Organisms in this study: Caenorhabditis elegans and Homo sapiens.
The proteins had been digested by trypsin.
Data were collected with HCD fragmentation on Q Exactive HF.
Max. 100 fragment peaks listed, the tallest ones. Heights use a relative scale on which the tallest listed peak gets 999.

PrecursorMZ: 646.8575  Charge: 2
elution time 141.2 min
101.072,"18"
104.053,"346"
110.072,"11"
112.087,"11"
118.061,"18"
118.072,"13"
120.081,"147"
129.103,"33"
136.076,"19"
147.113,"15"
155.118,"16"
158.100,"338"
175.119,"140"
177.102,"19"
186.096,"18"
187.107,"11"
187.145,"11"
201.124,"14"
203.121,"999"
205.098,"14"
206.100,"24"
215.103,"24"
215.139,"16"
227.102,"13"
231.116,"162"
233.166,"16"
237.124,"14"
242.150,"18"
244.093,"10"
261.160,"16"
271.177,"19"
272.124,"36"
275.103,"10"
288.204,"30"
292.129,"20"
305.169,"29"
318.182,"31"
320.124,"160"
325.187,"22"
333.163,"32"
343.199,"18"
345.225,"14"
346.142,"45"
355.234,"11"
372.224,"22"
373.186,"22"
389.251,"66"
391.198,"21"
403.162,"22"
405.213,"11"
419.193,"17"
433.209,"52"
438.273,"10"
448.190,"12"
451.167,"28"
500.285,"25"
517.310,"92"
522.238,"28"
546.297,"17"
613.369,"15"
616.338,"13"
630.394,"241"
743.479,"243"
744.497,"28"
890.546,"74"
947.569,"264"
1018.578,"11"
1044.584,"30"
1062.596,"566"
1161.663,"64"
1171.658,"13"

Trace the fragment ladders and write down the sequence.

With m/z 646.8575 and charge 2+, the precursor has a neutral mass of 1291.700 Da.

y series from the C-terminal end, starting value H2O + H+ (19.018):
y1 175.119: +156.101 = R
y2 288.204: +113.085 = L/I
y3 389.251: +101.047 = T
y4 517.310: +128.059 = Q
y5 630.394: +113.084 = L/I
y6 743.479: +113.085 = L/I
y7 890.546: +147.067 = F
y8 947.569: +57.023 = G
y9 1062.596: +115.027 = D
y10 1161.663: +99.067 = V
How far from the last y ion to MH+? 131.04 = M

Reading the b ions from the N-terminus, with a proton (1.007) as the start:
b2 231.116: +230.109 = a gap that could be E + T, or M + V
b3 346.142: +115.026 = D
b4 403.162: +57.020 = G

Peptide: MVDGFILQTLR | calculated mass: 1291.696 Da. Note that the steps do not separate L from I.

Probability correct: 0.99
Peak annotations:
ion	m/z
Q immonium	101.07
M immonium	104.05
R-NH3 immonium	112.09
F immonium	120.08
y1	175.12
int(GF-CO)	177.10
int(VD-CO)	187.11
int(TL-CO)	187.15
a2	203.12
int(GF)	205.10
int(VD)	215.10
int(TL)	215.14
b2	231.12
int(FI-CO)	233.17
int(LQ)	242.15
int(FI)	261.16
y2-NH3	271.18
int(VDG)	272.12
y2	288.20
int(GFI)	318.18
int(DGF)	320.12
int(LQT-H2O)	325.19
int(LQT)	343.20
b3	346.14
int(ILQ)	355.23
y3-NH3	372.22
y3	389.25
b4	403.16
int(VDGF)	419.19
int(DGFI)	433.21
y4-NH3	500.29
y4	517.31
y5-NH3	613.37
y5	630.39
y6	743.48
y7	890.55
y8	947.57
y9-H2O	1044.58
y9	1062.60
y10	1161.66